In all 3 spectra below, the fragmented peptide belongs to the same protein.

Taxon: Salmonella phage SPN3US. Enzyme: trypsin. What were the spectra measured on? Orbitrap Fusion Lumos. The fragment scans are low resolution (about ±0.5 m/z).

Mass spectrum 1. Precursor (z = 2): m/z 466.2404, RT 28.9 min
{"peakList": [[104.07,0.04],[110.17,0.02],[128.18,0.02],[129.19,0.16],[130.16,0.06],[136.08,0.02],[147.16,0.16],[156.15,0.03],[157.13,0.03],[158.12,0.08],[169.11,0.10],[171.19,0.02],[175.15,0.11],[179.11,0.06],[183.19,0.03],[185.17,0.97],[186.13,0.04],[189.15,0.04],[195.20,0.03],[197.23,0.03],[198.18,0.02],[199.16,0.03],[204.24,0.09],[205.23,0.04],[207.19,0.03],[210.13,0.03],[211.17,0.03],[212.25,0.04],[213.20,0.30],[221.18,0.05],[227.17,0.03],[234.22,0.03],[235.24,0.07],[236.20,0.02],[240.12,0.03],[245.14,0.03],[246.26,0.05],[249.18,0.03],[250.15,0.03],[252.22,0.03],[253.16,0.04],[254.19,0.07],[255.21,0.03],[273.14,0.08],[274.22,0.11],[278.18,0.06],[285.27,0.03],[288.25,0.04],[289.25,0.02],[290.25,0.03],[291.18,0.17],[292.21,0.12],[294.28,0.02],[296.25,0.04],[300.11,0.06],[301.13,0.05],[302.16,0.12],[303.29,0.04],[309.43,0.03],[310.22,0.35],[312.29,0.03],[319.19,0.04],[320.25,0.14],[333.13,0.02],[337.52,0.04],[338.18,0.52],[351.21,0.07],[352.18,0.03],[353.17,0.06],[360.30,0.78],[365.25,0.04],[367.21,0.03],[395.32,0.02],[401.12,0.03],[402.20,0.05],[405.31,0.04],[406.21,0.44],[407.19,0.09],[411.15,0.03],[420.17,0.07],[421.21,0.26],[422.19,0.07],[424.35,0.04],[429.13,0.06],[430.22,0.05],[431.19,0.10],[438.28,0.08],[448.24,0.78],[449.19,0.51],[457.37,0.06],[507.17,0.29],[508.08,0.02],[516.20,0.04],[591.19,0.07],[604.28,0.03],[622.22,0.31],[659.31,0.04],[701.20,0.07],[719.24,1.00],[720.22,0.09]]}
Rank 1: VIPDSESGK
Est. probability: 0.99
Other contenders: none close
Ion assignments:
147.16: y1
204.24: y2
291.18: y3
507.17: y5
622.22: y6
719.24: y7
360.30: y7(2+)
213.20: b2
310.22: b3
129.19: y1-H2O
273.14: y3-H2O
274.22: y3-NH3
402.20: y4-H2O
604.28: y6-H2O
195.20: b2-H2O
185.17: a2
508.08: y5+i
720.22: y7+i

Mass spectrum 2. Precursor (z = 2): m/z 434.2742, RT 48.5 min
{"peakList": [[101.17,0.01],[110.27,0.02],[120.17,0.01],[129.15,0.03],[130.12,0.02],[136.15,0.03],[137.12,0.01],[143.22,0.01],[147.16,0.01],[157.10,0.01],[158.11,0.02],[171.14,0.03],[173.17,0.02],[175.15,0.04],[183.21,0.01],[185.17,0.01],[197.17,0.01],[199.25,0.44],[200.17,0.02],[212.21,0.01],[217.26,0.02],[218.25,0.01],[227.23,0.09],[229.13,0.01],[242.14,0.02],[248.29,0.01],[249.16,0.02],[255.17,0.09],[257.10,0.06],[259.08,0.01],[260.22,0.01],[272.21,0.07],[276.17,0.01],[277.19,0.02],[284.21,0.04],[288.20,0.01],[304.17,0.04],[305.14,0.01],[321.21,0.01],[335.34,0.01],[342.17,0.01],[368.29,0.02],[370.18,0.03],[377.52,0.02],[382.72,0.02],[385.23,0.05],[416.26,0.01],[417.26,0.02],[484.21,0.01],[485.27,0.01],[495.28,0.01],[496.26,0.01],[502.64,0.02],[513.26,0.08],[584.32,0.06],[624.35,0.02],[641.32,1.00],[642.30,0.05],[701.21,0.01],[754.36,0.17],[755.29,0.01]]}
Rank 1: LLGAQLPR
Est. probability: 0.99
Other contenders: none close
Ion assignments:
175.15: y1
272.21: y2
385.23: y3
513.26: y4
257.10: y4(2+)
584.32: y5
641.32: y6
754.36: y7
227.23: b2
284.21: b3
255.17: y2-NH3
368.29: y3-NH3
199.25: a2
642.30: y6+i
755.29: y7+i

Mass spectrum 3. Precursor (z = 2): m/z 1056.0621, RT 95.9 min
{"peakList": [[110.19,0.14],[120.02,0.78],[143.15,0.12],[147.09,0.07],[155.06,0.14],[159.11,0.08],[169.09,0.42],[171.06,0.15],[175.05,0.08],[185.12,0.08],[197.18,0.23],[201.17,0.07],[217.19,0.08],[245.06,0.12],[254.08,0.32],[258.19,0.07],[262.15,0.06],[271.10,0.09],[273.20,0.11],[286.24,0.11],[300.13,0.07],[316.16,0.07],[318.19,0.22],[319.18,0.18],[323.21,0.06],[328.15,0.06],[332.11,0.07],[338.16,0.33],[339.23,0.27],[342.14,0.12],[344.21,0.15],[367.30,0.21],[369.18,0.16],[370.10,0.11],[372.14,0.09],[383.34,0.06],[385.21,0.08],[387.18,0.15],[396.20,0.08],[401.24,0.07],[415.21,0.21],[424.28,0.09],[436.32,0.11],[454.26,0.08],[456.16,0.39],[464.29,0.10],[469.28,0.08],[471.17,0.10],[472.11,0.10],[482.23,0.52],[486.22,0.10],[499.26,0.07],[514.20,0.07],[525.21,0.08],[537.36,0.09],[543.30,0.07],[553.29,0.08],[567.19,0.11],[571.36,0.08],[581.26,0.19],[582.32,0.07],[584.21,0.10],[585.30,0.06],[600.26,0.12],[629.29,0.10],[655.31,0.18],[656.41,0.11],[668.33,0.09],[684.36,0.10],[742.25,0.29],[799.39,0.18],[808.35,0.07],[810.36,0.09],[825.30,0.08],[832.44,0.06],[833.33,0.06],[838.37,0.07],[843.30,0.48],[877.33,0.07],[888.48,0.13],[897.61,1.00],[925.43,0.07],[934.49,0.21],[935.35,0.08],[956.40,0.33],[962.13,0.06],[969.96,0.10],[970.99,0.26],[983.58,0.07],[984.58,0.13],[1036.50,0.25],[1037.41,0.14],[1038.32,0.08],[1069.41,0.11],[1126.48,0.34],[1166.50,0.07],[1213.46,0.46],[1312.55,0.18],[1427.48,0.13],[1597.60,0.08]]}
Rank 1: GLFPVGLDVSGLITSAQHGDK
Est. probability: 0.99
Other contenders: none close
Ion assignments:
147.09: y1
262.15: y2
456.16: y4
584.21: y5
655.31: y6
742.25: y7
843.30: y8
956.40: y9
1069.41: y10
1126.48: y11
1213.46: y12
1312.55: y13
897.61: y18(2+)
970.99: y19(2+)
171.06: b2
318.19: b3
415.21: b4
514.20: b5
571.36: b6
684.36: b7
799.39: b8
925.43: b19(2+)
245.06: y2-NH3
567.19: y5-NH3
825.30: y8-H2O
962.13: y19-H2O(2+)
300.13: b3-H2O
553.29: b6-H2O
143.15: a2
387.18: a4
486.22: a5
543.30: a6
120.02: F immonium

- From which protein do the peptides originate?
  Uncharacterized protein (SPN3US_0179, G5DES2).

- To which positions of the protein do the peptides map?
  GLFPVGLDVSGLITSAQHGDK (23-43), VIPDSESGK (63-71), LLGAQLPR (126-133).

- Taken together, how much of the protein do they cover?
  38 out of 195 residues (19%).